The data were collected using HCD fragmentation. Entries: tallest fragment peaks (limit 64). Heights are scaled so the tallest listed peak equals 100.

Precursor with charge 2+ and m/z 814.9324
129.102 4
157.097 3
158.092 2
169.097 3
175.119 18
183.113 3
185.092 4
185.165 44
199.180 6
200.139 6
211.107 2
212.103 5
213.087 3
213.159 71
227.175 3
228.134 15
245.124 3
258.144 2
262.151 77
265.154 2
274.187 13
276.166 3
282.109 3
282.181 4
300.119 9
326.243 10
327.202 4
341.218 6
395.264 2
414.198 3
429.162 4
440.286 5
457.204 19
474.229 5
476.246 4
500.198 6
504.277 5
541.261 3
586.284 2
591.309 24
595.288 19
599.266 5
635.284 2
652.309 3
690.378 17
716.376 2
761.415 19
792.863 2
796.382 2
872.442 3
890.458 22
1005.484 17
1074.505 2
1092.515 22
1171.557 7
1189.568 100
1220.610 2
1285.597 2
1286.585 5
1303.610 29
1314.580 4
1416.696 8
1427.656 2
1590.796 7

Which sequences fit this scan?
  VLINPSDEAVSTEVR [99%]

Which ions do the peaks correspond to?
175.119 y1 | 274.187 y2 | 504.277 y4 | 591.309 y5 | 690.378 y6 | 761.415 y7 | 890.458 y8 | 1005.484 y9 | 1092.515 y10 | 1189.568 y11 | 595.288 y11++ | 1303.610 y12 | 652.309 y12++ | 1416.696 y13 | 213.159 b2 | 326.243 b3 | 440.286 b4 | 158.092 y1-NH3 | 872.442 y8-H2O | 1074.505 y10-H2O | 1171.557 y11-H2O | 586.284 y11-H2O++ | 1285.597 y12-H2O | 1286.585 y12-NH3 | 185.165 a2 | 157.097 PS-CO internal | 185.092 PS internal | 199.180 LI-CO internal | 200.139 IN-CO internal | 212.103 NP internal | 227.175 LI internal | 228.134 IN internal | 258.144 AVS internal | 282.109 PSD-H2O internal | 300.119 PSD internal | 341.218 LIN internal | 429.162 PSDE internal | 500.198 PSDEA internal | 599.266 PSDEAV internal